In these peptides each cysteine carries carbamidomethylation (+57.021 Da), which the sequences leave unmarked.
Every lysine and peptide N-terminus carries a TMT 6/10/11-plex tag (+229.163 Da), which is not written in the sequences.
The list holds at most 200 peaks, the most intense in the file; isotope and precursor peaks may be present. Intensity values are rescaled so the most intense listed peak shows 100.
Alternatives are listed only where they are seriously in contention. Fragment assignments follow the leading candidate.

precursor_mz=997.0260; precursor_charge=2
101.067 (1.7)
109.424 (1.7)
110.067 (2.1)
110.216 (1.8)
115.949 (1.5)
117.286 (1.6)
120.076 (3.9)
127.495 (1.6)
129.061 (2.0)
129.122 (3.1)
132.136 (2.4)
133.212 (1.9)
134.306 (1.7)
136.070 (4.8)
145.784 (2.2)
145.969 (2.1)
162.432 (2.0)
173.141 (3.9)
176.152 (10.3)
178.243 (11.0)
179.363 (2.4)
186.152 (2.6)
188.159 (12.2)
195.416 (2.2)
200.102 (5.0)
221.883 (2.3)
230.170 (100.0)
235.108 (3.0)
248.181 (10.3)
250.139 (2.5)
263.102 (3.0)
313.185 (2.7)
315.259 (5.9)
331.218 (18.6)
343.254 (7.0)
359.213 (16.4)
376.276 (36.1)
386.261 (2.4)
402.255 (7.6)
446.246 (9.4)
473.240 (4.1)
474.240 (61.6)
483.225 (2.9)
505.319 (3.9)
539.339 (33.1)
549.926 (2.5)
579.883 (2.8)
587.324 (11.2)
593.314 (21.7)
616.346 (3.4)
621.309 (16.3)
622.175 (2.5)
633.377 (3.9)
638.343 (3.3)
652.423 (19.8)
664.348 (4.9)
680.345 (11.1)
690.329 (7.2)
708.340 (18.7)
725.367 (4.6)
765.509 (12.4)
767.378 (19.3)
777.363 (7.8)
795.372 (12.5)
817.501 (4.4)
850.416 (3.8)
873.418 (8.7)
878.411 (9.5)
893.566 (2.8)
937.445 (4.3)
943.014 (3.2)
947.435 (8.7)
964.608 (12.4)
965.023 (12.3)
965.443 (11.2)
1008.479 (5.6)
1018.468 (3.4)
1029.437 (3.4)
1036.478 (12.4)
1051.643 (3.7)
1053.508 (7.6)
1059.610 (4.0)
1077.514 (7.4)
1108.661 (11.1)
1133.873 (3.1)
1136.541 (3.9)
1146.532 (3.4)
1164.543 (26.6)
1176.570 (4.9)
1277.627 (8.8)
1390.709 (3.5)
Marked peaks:
cleaved tag 230.170
b2 474.240
y1 376.276
y2 539.339
b9-CH4SO 1164.543
a3 593.314
y3 652.423
a5 767.378
b4 708.340
a1 331.218
b1 359.213
b3 621.309
b5 795.372
y4 765.509
b8-CH4SO 1036.478
y6 964.608
parent-CH4SO^2+ 965.023
b7-CH4SO 965.443
a4 680.345
b6-CH4SO 878.411
a2 446.246
b10-CH4SO 1277.627
b5-H2O 777.363
b4-H2O 690.329
y7 1051.643
b11-CH4SO 1390.709
b7 1029.437
y5 893.566
AQL internal 313.185
Candidate peptides: {"EDFSSM[Oxidation]SAQLLYK": 0.99}
Modifications: oxidation on M6
Molecular formula: C83[13C]8H143N17[15N]2O28S
Calculated monoisotopic mass: 1992.0280 Da
Precursor mass error: +4.8 ppm
Cleavages seen: 12 of 12
Precursor neutral mass: 1992.037 Da
Residues the ladder does not order: none

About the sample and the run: Organism of origin: Homo sapiens. Recorded for this sample: material: secretome (cell culture supernatant). The protein sample was treated with trypsin for digestion. For these measurements the instrument was Q Exactive.